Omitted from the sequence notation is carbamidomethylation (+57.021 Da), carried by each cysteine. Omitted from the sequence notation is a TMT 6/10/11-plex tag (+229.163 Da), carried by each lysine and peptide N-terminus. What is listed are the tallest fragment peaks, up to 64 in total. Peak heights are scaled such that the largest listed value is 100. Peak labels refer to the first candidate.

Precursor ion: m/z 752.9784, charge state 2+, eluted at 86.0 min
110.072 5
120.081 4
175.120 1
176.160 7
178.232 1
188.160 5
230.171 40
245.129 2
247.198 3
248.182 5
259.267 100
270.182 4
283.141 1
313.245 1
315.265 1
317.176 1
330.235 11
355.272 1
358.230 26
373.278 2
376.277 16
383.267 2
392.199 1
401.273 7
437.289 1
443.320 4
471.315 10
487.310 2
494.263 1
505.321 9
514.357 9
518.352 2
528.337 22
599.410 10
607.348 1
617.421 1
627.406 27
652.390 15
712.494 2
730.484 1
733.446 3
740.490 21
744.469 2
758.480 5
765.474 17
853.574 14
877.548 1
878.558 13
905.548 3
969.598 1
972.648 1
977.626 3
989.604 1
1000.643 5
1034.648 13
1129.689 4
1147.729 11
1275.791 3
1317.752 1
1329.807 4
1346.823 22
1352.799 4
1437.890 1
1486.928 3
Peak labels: y1 +K (376.277), y2 +E (505.321), y3 +F (652.390), y4 +L (765.474), y5 +I (878.558), y6 +V (977.626), y7 +G (1034.648), y8 +L (1147.729), b1 +Q (358.230), b2 +L (471.315), b3 +G (528.337), b4 +V (627.406), b5 +I (740.490), b6 +L (853.574), b7 +F (1000.643), b8 +E (1129.689), y2-H2O (487.310), a1 (330.235), a2 (443.320), a4 (599.410), a5 (712.494), a7 (972.648), parent-NH3++ (744.469), internal LGV (270.182), internal LGVI (383.267), Imm-F (120.081), whole tag (230.171)
Likeliest peptide: QLGVILFEK, probability 0.99
PTMs: only the fixed ones | Molecular formula: C66[13C]8H123N13[15N]2O17 | Share of listed intensity explained: 59% | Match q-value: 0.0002 | Protein: DNA polymerase I (polA, O34996) | Residues: 537-545 | Neutral mass: 1503.942 Da | Order taken from the database: none

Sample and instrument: Taxon: Bacillus subtilis PY79. Sample details: strain: PY79; material: mature spores; extract: high pH reversed-phase peptide fraction; fraction: 7. Protease used: trypsin. The peptides were measured on Orbitrap Fusion.